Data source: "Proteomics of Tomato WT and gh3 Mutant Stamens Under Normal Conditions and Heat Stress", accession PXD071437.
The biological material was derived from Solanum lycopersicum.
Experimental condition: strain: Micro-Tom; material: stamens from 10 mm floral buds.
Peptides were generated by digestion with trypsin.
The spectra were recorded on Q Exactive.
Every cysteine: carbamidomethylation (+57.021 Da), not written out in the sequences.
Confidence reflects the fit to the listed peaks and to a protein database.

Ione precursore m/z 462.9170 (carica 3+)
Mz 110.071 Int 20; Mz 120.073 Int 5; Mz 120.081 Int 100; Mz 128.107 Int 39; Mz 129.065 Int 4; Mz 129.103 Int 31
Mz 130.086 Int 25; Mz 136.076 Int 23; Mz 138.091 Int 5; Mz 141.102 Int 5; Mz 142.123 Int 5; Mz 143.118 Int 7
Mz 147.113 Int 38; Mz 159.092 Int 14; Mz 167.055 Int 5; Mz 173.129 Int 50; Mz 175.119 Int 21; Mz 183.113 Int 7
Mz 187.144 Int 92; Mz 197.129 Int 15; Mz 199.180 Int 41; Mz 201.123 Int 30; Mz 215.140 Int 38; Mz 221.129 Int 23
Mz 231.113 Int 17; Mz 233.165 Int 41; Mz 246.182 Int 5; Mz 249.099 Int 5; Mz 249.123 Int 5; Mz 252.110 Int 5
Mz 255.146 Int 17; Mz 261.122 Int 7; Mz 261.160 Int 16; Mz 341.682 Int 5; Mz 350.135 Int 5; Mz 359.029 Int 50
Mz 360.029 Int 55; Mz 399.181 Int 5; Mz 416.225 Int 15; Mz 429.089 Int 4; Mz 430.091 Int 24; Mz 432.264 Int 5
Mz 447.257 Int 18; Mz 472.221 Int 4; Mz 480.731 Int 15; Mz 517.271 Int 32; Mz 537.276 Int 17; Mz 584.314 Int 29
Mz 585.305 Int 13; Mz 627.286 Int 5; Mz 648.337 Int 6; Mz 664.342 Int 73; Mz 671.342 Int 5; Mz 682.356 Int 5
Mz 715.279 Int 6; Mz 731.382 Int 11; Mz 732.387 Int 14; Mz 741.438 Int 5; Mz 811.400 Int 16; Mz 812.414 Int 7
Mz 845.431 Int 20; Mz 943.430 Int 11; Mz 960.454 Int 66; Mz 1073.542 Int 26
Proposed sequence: VTIIDNFHNSVK (0.99)
Chemical formula: C62H99N17O19
Precursor error: -0.8 ppm
Intensity explained: 41%
From protein: UDP-glucose 4-epimerase (A0A3Q7IPZ1)
Residues: 33-44
Species: Solanum lycopersicum
Measured neutral mass: 1385.729 Da
Order not fixed by the main ion series: V1-T2, N9-S10
Matched peaks: 147.113 y1; 246.182 y2; 447.257 y4; 584.314 y5; 731.382 y6; 845.431 y7; 960.454 y8; 480.731 y8++; 1073.542 y9; 537.276 y9++; 201.123 b2; 129.103 y1-H2O; 130.086 y1-NH3; 943.430 y8-NH3; 472.221 y8-NH3++; 585.305 y10-NH3++; 183.113 b2-H2O; 173.129 a2; 399.181 internal NFH; 110.071 Imm-H; 120.081 Imm-F